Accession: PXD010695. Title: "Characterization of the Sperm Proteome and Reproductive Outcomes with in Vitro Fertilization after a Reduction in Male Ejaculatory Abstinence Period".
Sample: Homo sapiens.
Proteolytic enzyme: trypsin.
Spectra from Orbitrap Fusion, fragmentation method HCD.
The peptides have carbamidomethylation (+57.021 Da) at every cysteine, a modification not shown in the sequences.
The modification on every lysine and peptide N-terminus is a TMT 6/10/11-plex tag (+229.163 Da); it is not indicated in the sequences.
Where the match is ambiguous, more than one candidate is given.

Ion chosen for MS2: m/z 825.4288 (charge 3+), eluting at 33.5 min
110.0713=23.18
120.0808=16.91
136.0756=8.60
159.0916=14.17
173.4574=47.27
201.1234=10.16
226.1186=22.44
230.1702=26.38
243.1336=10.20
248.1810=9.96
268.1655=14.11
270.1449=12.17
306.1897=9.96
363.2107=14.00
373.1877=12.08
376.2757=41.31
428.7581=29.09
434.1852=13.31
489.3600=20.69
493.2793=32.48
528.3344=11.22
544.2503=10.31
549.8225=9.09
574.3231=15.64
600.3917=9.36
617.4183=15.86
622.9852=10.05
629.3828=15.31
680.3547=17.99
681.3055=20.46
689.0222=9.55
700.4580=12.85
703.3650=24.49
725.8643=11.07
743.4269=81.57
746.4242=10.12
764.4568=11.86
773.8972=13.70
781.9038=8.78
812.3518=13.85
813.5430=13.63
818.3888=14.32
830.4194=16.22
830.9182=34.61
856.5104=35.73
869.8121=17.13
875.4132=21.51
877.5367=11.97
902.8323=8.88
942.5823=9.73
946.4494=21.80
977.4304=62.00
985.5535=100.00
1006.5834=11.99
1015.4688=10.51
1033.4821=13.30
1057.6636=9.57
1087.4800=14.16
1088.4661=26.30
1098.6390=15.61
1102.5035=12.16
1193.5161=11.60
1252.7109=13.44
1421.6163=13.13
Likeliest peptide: LNATNIELATVQPGQNFHMF
Reliability: 90%
PTMs: only the fixed ones | Elemental formula: C108[13C]4H173N28[15N]O32S | Monoisotopic mass: 2473.2627 Da | Precursor error: +0.8 ppm | Explained intensity: 36% | Bonds covered: 8 of 19 | Protein: Proteasome subunit alpha type-5 (PSMA5, P28066) | Protein's organism: Homo sapiens | Termini: one end was not made by the enzyme | Stretches of unproven order: L1-A3, A9-Q12, P13-F17, H18-F20
Peak assignments:
- imm(H), 110.0713
- imm(F), 120.0808
- cleaved tag, 230.1702
- y3, 434.1852
- b3, 528.3344
- internal PGQNF, 544.2503
- b4, 629.3828
- b5, 743.4269
- b6, 856.5104
- y8, 977.4304
- b7, 985.5535
- y9-NH3, 1088.4661
- b8, 1098.6390
- b10-H2O, 1252.7109